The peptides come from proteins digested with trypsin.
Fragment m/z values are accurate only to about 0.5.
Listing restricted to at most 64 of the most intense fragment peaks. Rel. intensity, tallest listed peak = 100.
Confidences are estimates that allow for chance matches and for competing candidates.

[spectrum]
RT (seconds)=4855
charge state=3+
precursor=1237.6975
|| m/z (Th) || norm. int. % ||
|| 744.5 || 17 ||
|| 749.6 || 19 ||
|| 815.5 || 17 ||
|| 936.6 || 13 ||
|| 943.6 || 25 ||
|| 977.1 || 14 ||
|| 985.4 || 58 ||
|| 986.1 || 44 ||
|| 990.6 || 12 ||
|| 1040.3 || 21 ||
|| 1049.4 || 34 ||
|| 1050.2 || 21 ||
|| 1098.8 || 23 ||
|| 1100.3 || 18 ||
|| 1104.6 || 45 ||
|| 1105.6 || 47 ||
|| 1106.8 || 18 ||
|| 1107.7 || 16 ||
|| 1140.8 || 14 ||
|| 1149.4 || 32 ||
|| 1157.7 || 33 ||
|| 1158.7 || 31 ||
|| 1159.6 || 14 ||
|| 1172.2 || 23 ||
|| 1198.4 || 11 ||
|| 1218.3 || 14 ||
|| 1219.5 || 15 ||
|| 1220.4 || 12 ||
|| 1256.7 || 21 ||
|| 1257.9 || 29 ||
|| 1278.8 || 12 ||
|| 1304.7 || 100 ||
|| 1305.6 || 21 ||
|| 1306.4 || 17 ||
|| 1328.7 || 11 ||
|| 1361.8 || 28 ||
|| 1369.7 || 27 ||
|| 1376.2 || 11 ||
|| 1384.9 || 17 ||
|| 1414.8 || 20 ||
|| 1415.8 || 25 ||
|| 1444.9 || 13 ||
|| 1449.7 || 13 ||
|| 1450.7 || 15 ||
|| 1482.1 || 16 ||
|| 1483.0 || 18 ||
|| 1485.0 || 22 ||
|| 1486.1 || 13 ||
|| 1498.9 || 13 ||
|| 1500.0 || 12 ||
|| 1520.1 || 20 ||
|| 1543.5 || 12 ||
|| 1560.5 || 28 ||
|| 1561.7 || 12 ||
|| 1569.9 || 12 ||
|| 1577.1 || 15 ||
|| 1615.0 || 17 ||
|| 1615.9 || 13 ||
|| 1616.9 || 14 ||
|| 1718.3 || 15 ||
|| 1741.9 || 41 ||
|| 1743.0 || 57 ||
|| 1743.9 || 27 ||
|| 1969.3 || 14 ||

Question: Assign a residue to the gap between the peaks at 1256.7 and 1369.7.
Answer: A gap of 113.0 fits leucine or isoleucine (L/I), residue mass 113.1.

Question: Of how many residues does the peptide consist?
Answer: It has 35 residues.

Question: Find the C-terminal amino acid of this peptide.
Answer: Lysine [K].

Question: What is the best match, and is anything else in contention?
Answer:
1. AITHAVGVQLNPNVTVQQVDQEIVTLQAALQTALK - probable

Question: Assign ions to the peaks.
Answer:
y7: 744.5
y8: 815.5
y9: 943.6
y18(2+) or b19(2+): 985.4
b10: 990.6
y19(2+): 1049.4
y20(2+): 1098.8
b11: 1104.6
y21(2+): 1149.4
y11: 1157.7
y12: 1256.7
y24(2+): 1304.7
b25(2+): 1328.7
y13: 1369.7
b26(2+): 1384.9
b14: 1414.8
y27(2+): 1482.1
y14: 1498.9
y14 M+1: 1500.0
b29(2+): 1520.1
b16: 1615.0
b16 M+1: 1615.9
y16: 1741.9
b17: 1743.0
b17 M+1: 1743.9